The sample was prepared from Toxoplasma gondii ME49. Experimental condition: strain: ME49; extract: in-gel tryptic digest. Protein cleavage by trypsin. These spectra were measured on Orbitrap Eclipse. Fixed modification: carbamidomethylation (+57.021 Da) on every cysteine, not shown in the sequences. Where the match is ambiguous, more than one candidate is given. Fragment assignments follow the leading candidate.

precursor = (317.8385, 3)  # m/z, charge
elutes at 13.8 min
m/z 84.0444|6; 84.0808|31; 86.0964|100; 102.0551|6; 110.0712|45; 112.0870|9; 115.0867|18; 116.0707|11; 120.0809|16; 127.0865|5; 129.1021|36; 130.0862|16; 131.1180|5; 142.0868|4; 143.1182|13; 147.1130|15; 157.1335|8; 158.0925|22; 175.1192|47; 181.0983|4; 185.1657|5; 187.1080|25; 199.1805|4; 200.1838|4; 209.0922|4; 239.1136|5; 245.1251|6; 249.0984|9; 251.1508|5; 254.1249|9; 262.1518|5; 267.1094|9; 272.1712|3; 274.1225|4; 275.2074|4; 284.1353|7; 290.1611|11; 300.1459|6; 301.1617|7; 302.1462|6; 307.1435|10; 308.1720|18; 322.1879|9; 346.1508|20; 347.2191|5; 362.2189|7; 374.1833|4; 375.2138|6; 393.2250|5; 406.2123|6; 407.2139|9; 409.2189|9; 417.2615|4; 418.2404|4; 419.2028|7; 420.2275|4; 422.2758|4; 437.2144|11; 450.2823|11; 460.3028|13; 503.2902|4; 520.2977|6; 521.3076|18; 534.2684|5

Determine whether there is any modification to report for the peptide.
No, none.

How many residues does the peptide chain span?
The peptide is 9 residues long.

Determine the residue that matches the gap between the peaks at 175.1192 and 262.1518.
The interval measures 87.0326 and matches serine (S), residue mass 87.0320.

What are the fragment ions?
84.0444 imm(E-H2O); 86.0964 imm(L/I); 102.0551 imm(E); 110.0712 imm(H); 112.0870 imm(R-NH3); 143.1182 a2; 158.0925 y1-NH3; 175.1192 y1; 239.1136 internal HE-CO; 245.1251 y2-NH3; 249.0984 internal HE-H2O; 251.1508 internal LH; 262.1518 y2; 267.1094 internal HE; 290.1611 b3-H2O; 301.1617 y3-H2O; 302.1462 y3-NH3; 308.1720 b3; 409.2189 a4; 418.2404 y4; 419.2028 b4-H2O; 437.2144 b4; 534.2684 b5

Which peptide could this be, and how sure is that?
GLHEPVGSR
Match probability: 99%
Also possible: none in contention

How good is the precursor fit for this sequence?
Theoretical m/z = 317.8384, thus error = +0.3 ppm.

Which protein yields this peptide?
C3H1-type domain-containing protein (TGME49_306400, S8G6X4), residues 1058 to 1066.

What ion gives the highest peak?
m/z 86.0964 is assigned as imm(L/I), that is, the immonium ion of leucine or isoleucine.